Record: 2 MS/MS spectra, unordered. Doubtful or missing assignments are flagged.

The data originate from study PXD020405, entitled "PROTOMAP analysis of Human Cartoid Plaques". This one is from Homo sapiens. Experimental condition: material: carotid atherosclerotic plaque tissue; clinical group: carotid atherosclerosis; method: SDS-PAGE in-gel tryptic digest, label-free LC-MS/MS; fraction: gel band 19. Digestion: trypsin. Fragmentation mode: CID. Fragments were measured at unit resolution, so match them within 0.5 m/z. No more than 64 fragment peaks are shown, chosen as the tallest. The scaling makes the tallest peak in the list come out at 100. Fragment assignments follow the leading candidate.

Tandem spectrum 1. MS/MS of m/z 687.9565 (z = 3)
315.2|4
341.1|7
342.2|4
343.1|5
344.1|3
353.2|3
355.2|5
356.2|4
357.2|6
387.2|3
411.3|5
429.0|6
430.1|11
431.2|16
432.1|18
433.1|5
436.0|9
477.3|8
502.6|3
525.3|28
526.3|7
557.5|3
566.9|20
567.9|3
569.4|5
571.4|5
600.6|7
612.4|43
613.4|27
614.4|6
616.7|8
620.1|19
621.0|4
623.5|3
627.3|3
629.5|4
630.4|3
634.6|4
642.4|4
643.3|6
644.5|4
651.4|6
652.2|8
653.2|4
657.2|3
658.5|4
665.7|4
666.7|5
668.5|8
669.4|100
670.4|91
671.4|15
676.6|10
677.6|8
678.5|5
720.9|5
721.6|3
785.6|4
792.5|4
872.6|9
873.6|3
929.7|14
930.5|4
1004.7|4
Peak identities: {"569.4": "y_4", "620.1": "y_15(3+)", "669.4": "y_16(3+)", "720.9": "y_12(2+)", "792.5": "y_13(2+)", "872.6": "y_14(2+)", "929.7": "y_15(2+)"}
Leading candidate: GFNC(cam)E(me)SKPEAEETC(cam)FDK 0.55; or GFNC(cam)ESKPEAE(me)ETC(cam)FDK 0.15; or GFNC(cam)ESKPEAEE(me)TC(cam)FDK 0.15; or GFNC(cam)ESKPE(me)AEETC(cam)FDK 0.05
The peaks do not settle the modification site.
From protein: Fibronectin (FN1, P02751); Protein's organism: Homo sapiens

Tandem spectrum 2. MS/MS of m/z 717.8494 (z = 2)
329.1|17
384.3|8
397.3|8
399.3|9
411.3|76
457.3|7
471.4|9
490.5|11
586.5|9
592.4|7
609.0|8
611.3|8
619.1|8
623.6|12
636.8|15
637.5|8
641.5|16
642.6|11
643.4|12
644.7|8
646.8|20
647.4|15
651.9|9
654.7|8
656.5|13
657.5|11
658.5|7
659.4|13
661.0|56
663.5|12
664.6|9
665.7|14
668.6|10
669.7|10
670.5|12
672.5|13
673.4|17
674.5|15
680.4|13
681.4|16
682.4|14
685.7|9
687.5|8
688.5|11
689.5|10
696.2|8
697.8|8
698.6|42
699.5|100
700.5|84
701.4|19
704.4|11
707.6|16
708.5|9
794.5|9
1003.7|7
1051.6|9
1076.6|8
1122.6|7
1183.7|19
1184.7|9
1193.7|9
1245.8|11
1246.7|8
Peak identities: {"384.3": "b_5", "471.4": "b_6", "641.5": "b_8", "680.4": "y_6", "794.5": "y_7", "1003.7": "b_11", "1051.6": "y_10", "1122.6": "y_11", "1193.7": "y_12", "1245.8": "b_13", "1246.7": "b_13+i"}
Leading candidate: AAVAASGLNTM(ox)LEGN 0.75